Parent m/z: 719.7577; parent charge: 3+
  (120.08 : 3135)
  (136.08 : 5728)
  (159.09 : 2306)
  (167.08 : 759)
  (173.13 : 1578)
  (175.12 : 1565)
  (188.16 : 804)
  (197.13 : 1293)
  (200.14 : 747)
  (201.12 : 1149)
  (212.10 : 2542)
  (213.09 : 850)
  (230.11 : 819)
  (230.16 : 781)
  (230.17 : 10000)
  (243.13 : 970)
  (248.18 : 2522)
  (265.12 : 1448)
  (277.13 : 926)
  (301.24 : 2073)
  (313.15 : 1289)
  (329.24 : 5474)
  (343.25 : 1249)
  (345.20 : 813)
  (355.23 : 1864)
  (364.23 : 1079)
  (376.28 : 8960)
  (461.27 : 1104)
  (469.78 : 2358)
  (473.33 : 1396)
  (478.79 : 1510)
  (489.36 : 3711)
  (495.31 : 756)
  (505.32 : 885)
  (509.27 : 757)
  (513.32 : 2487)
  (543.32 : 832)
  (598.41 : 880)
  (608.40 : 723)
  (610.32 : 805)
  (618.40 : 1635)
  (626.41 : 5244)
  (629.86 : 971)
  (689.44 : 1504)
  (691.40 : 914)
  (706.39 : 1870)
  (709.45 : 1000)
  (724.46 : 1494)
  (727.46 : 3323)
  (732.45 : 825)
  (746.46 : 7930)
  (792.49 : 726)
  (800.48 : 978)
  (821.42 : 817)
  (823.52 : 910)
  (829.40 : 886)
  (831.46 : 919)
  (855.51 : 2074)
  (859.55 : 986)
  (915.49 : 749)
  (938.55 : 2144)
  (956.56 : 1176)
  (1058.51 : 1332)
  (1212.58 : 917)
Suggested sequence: [TMT6plex]-VPSLTQTVENIGAELK[TMT6plex]
Probability: 99%
Modifications: a TMT 6/10/11-plex tag on the N-terminus and a TMT 6/10/11-plex tag on K16
Formula: C90[13C]8H167N21[15N]2O30
Monoisotopic mass: 2156.2458 Da
Explained intensity: 58%
Bond coverage: 12 of 15
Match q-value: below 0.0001
Source protein: Proton-coupled zinc antiporter SLC30A9, mitochondrial (Slc30a9, Q5IRJ6)
Residues whose order the peaks leave open: P2-S3, V8-N10
Labelled peaks:
y1 376.28
y2 489.36
y3 618.40
y4 689.44
y5 746.46
y6 859.55
b1 329.24
b3 513.32
b4 626.41
b5 727.46
b6 855.51
b7 956.56
y7-NH3++ 478.79
b3-H2O 495.31
b4-H2O 608.40
b5-H2O 709.45
b7-H2O 938.55
a1 301.24
a4 598.41
int(SL-CO) 173.13
int(SL) 201.12
int(TQ-H2O) 212.10
int(TQ) 230.11
int(EL) 243.13
intact tag 230.17

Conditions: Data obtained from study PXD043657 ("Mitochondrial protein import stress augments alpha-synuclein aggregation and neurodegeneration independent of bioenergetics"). Sample organism: Mus musculus. Experimental condition: material: spinal cord, Triton X-100 insoluble fraction; extract: 0.5% Triton X-100 insoluble fraction. For digestion, trypsin was used. Note that the instrument was Orbitrap Fusion Lumos.